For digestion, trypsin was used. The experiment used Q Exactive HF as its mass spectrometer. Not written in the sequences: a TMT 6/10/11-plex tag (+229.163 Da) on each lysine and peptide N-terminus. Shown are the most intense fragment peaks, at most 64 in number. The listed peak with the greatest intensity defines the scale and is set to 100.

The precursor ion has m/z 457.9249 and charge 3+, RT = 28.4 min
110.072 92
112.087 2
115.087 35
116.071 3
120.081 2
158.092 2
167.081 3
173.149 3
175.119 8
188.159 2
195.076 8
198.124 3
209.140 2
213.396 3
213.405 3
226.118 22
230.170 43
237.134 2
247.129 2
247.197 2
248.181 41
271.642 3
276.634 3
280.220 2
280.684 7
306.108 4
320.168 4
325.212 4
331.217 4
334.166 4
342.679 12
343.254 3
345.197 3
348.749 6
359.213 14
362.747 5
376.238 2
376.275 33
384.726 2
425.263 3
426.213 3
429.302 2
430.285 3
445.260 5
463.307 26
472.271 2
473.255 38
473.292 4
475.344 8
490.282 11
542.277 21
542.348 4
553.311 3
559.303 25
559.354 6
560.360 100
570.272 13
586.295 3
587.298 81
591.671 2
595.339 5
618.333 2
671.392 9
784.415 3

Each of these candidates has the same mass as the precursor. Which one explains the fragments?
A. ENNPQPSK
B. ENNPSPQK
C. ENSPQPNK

Selected: A, ENNPQPSK.

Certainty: confident
What each peak is: {"560.360": "y3", "587.298": "b3", "230.170": "intact tag", "473.255": "b2", "376.275": "y1", "463.307": "y2", "559.303": "a3", "226.118": "PQ internal", "359.213": "b1", "570.272": "b3-17", "671.392": "y4-17", "280.684": "y3^2", "445.260": "a2", "542.348": "y3-18", "331.217": "a1", "198.124": "PQ-28 internal", "384.726": "y5-17^2"}